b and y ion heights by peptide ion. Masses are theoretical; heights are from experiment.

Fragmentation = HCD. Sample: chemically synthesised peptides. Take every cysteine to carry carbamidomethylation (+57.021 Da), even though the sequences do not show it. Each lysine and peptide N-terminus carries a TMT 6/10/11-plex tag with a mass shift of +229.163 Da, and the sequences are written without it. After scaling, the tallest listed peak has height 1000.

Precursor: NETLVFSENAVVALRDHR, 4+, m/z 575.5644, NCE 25
933.52 [60] (b6)
863.47 [40] (y15(2+))
806.93 [210] (y14(2+))
786.46 [510] (b5)
757.40 [1000] (y13(2+))
687.39 [780] (b4)
683.86 [680] (y12(2+))
640.35 [220] (y11(2+))
574.30 [240] (b3)
538.29 [30] (y14(3+))
518.80 [50] (y9(2+))
505.27 [170] (y13(3+))
483.29 [70] (y8(2+))
473.26 [50] (b2)
456.24 [30] (y12(3+))
433.75 [30] (y7(2+))
312.18 [300] (y2)
175.12 [50] (y1)

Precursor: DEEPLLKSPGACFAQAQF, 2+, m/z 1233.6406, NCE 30
1993.04 [10] (y16)
1974.04 [20] (b14)
1864.00 [50] (y15)
1755.94 [20] (b12)
1653.86 [40] (y13)
1595.90 [50] (b11)
1540.78 [80] (y12)
1524.87 [20] (b10)
1370.79 [300] (b8)
1283.76 [390] (b7)
1183.52 [160] (y11)
1151.10 [510] (b17(2+))
1096.49 [320] (y10)
1087.07 [630] (b16(2+))
1051.55 [990] (b15(2+))
999.44 [10] (y9)
997.02 [60] (y16(2+))
987.52 [520] (b14(2+))
952.01 [320] (b13(2+))
926.50 [300] (b6)
878.47 [260] (b12(2+))
871.38 [40] (y7)
813.42 [300] (b5)
798.46 [180] (b11(2+))
762.94 [70] (b10(2+))
734.43 [20] (b9(2+))
711.35 [30] (y6)
700.34 [70] (b4)
603.28 [1000] (b3)
564.28 [40] (y5)
493.24 [70] (y4)
474.24 [390] (b2)
365.18 [60] (y3)
345.20 [490] (b1)
294.14 [120] (y2)
166.09 [20] (y1)

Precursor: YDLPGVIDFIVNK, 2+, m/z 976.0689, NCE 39
1461.82 [20] (b11)
1443.88 [40] (y11)
1362.75 [50] (b10)
1330.79 [140] (y10)
1249.67 [50] (b9)
1233.74 [30] (y9)
1102.60 [130] (b8)
1077.65 [60] (y7)
987.57 [50] (b7)
964.57 [60] (y6)
874.49 [110] (b6)
849.54 [140] (y5)
775.42 [100] (b5)
718.40 [30] (b4)
702.47 [70] (y4)
621.34 [330] (b3)
589.39 [170] (y3)
508.26 [1000] (b2)
490.32 [190] (y2)
393.23 [110] (b1)
376.28 [160] (y1)

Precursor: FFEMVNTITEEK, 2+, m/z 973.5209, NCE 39
1570.77 [20] (b11)
1569.80 [20] (y11)
1441.72 [20] (b10)
1422.73 [40] (y10)
1312.68 [30] (b9)
1293.69 [80] (y9)
1211.63 [70] (b8)
1162.65 [120] (y8)
1098.55 [180] (b7)
1063.58 [250] (y7)
997.50 [250] (b6)
949.54 [160] (y6)
883.46 [330] (b5)
848.49 [160] (y5)
785.41 [160] (y11(2+))
784.39 [660] (b4)
735.41 [500] (y4)
653.35 [960] (b3)
634.36 [230] (y3)
524.31 [420] (b2)
505.32 [510] (y2)
377.24 [1000] (b1)
376.28 [880] (y1)